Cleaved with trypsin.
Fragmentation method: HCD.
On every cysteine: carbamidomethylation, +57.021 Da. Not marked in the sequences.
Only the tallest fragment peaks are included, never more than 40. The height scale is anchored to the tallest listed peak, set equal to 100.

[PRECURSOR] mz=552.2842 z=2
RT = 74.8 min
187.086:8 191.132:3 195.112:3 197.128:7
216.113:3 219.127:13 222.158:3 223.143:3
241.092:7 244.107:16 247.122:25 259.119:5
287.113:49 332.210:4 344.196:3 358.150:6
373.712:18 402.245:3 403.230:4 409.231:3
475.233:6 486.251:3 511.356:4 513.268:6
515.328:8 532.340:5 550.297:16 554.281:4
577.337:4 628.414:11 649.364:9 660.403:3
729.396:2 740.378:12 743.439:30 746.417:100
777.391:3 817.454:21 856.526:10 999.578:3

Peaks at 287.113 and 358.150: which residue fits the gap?
The separation is 71.037, consistent with alanine (A) at residue mass 71.037.

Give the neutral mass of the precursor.
Computed: 1102.554 Da. Method: (m/z − 1.00728) × 2.

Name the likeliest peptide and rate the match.
[Carbamyl]-GWAPVFLDR
Est. probability: 0.99
Other candidates: none found

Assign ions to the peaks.
PV internal = 197.128, a2+ = 259.119, b2+ = 287.113, PVF internal = 344.196, b3+ = 358.150, y6++ = 373.712, y3+ = 403.230, y7++ = 409.231, y4+ = 550.297, y5+ = 649.364, y6-NH3+ = 729.396, y6+ = 746.417, y7+ = 817.454

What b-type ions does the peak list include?
b2 and b3.

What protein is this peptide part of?
Cytosolic Fe-S cluster assembly factor NUBP2 (NUBP2, Q9Y5Y2), residues 75 to 83.

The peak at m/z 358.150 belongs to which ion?
You are looking at b3+ at m/z 358.150, which corresponds to the first 3 residues (GWA), charge 1+.